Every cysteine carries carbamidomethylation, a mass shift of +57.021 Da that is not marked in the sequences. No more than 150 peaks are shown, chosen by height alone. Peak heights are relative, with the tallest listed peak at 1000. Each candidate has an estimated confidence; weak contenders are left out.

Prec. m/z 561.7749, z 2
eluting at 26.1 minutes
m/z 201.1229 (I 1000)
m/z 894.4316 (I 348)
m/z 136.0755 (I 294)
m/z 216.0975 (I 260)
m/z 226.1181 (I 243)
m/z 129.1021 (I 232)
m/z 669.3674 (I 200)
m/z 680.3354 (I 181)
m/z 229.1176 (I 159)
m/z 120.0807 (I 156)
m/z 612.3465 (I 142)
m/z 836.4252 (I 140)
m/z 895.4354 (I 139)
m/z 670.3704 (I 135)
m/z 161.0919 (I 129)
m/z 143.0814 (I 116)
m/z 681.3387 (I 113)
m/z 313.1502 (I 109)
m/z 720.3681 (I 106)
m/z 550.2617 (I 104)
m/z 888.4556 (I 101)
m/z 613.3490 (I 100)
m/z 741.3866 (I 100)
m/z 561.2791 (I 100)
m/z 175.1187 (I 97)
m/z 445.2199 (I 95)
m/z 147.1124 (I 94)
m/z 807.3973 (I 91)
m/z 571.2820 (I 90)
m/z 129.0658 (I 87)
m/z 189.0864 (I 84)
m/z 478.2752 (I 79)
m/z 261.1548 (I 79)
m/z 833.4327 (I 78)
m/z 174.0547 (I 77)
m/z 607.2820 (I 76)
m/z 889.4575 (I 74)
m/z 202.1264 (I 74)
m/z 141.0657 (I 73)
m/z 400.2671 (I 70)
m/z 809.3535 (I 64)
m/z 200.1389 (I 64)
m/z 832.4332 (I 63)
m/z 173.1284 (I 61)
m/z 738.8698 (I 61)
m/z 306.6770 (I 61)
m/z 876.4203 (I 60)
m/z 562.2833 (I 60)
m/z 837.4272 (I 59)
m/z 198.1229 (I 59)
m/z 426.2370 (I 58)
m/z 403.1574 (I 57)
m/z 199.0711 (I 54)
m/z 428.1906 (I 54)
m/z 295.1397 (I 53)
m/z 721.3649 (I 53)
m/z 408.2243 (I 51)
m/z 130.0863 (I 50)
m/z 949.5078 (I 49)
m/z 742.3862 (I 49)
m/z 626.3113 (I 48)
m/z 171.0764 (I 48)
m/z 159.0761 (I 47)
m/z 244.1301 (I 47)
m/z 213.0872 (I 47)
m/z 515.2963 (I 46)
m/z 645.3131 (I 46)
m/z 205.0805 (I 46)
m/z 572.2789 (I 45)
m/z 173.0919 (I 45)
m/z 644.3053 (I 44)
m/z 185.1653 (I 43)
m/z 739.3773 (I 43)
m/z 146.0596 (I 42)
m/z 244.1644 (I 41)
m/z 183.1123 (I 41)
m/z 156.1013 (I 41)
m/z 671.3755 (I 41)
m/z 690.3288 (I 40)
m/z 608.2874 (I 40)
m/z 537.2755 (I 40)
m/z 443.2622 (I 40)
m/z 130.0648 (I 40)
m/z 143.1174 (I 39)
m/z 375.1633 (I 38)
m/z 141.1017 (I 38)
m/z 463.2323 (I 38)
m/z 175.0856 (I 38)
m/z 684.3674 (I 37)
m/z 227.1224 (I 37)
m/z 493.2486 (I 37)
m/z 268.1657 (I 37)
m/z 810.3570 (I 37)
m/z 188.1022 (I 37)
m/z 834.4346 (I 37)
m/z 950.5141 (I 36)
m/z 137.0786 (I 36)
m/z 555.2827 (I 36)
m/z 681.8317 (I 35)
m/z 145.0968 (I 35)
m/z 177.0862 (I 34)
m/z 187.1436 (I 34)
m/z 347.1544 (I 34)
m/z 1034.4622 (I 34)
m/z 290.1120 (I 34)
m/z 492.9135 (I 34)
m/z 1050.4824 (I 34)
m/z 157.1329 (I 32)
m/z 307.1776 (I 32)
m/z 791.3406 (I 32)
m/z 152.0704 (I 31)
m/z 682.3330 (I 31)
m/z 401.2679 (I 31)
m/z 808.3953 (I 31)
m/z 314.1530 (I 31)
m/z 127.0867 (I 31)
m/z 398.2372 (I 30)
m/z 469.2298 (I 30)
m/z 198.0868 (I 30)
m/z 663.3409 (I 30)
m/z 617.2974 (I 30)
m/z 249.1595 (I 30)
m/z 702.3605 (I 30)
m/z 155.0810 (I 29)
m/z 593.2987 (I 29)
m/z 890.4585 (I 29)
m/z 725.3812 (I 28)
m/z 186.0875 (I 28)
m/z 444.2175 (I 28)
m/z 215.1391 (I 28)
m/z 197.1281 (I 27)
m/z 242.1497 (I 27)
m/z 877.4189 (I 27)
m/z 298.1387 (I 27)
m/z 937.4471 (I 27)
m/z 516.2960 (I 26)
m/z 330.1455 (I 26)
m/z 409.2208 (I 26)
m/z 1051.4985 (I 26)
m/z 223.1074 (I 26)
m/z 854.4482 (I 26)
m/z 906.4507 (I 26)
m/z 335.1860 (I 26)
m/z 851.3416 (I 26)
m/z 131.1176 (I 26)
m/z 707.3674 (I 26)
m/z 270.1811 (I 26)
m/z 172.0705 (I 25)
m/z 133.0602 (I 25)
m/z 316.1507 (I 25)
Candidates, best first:
* DISSGLSW[+15.9949]NK (good)
Modified residues: oxidation on W8
Elemental formula: C48H75N13O18
Theoretical neutral mass: 1121.5353 Da
Precursor error: -0.0 ppm
Explained intensity: 29%
Stretches of unproven order: D1-I2
Assignments:
ion	m/z
y1-18	129.1021
y1-17	130.0863
y1	147.1124
a2	201.1229
a2 iso1	202.1264
b2	229.1176
y2-17	244.1301
y2	261.1548
b3-18	298.1387
b3	316.1507
y3-18	445.2199
y3	463.2323
y4	550.2617
b6-18	555.2827
y5	663.3409
y6-18	702.3605
y6	720.3681
y6 iso1	721.3649
y7	807.3973
y7 iso1	808.3953
y8-18	876.4203
y8-18 iso1	877.4189
y8	894.4316
y8 iso1	895.4354

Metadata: The sample derives from Arabidopsis thaliana. The study maps the protein composition of thylakoid membrane domains (grana, grana margins or connecting domain, curvature, stroma lamellae) in Arabidopsis. Thylakoids were fractionated by digitonin solubilisation and differential centrifugation, and fractions were analysed by shotgun proteomics. The two runs here are a grana and a stroma lamellae fraction. Conditions of this sample: strain: Col-0; genotype: wild type; material: thylakoid grana fraction. The protein sample was treated with trypsin for digestion. Measured on Q Exactive (HCD).